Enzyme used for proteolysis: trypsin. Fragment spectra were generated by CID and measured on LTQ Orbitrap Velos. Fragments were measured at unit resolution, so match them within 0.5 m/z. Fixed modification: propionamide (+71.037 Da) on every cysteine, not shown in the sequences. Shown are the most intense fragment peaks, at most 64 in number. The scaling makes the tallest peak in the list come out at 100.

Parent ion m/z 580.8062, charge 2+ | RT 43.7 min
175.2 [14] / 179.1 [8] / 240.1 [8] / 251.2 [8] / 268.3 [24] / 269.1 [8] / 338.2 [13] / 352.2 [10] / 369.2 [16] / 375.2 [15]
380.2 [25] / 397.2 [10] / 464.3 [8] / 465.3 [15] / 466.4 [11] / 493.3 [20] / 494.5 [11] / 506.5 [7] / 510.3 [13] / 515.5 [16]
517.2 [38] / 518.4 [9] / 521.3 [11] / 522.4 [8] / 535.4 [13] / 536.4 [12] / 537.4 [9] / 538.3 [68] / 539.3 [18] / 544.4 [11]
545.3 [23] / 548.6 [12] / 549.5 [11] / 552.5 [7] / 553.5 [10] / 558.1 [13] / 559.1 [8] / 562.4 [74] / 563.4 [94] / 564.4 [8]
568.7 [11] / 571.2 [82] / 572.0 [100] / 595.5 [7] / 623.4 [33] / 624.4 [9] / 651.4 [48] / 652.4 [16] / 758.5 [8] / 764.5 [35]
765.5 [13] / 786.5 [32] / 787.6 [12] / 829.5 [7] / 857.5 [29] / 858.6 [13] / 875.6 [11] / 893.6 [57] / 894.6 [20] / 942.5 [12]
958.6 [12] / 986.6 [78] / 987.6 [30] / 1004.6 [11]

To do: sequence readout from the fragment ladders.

With a charge of 2+, the precursor at m/z 580.8062 amounts to 1159.598 Da as a neutral molecule.

Reading the y ions from the C-terminus, with water plus a proton (19.018) as the start:
y1 175.2: +156.2 = R
y3 375.2: +200.0 = tentatively A + E, or L/I + S, or T + V, order unknown
y4 538.3: +163.1 = Y
y5 651.4: +113.1 = L/I
y6 764.5: +113.1 = L/I
y7 893.6: +129.1 = E
Beyond the last y ion, up to the whole peptide (MH+): 267.0 = an open gap

b series, read from the N-terminus, beginning at a proton (1.007):
b? 268.3: +267.3 = an open gap
b? 397.2: +128.9 = E
b? 510.3: +113.1 = L/I
b? 623.4: +113.1 = L/I
b? 786.5: +163.1 = Y
b? 857.5: +71.0 = A
b? 986.6: +129.1 = E
End of the b ladder to MH+ - H2O: 156.0 = R

So far the sequence reads [267.3]ELLYAER, with masses in place of the unread parts. I and L are not distinguished.

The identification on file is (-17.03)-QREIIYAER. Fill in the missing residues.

Gap 267.3 -> (-17.03)-QR (267.133)
Peptide mass: 1159.599 Da (calculated).

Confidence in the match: 99%
Interpreted peaks:
175.2 → y1
375.2 → y3
538.3 → y4
651.4 → y5
764.5 → y6
893.6 → y7
268.3 → b2
397.2 → b3
510.3 → b4
623.4 → b5
786.5 → b6
857.5 → b7
986.6 → b8
521.3 → y4-17
875.6 → y7-18
251.2 → b2-17
380.2 → b3-17
493.3 → b4-17
240.1 → a2
369.2 → a3
595.5 → a5
758.5 → a6
829.5 → a7
958.6 → a8
572.0 → prec-18^2+
539.3 → y4 iso1
624.4 → b5 iso1
652.4 → y5 iso1
765.5 → y6 iso1
787.6 → b6 iso1
858.6 → b7 iso1
894.6 → y7 iso1
987.6 → b8 iso1